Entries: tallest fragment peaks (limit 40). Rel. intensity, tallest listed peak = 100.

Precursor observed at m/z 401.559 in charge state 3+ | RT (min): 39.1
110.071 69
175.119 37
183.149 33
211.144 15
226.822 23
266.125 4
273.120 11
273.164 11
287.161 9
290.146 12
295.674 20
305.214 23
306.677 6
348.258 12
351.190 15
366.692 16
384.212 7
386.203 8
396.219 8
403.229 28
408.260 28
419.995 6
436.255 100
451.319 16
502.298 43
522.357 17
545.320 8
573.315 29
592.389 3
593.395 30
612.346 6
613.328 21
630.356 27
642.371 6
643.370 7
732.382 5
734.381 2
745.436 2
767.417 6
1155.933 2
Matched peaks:
436.255 → b1
110.071 → Imm-H
502.298 → y4
175.119 → y1
573.315 → b2
403.229 → y3
408.260 → a1
630.356 → y5
305.214 → tag ion
613.328 → y5-17
351.190 → b3^2
290.146 → y2
273.120 → y2-17
287.161 → b2^2
386.203 → y3-17
545.320 → a2
384.212 → y6^2
612.346 → y5-18
306.677 → y5-18^2
767.417 → y6
266.125 → HQ internal
First choice: [+304.2071]-MHQVLDR
Probability: 99%
Elemental formula: C45[13C]7H88N14[15N]2O14S; Calculated monoisotopic mass: 1201.6562 Da; Share of listed intensity explained: 68%; Bond coverage: 6 of 6; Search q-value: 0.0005; Protein match: Replication restart protein PriA (priA, Q6MGZ0); Residues the ladder does not order: none

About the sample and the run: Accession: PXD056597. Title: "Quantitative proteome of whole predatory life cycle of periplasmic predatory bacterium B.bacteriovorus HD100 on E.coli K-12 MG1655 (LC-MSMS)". Organism of origin: Bdellovibrio bacteriovorus HD100. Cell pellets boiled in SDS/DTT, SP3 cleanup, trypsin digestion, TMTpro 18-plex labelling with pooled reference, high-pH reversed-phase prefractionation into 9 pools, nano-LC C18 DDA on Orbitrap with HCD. enzyme=trypsin. Acquired on Orbitrap Fusion Lumos.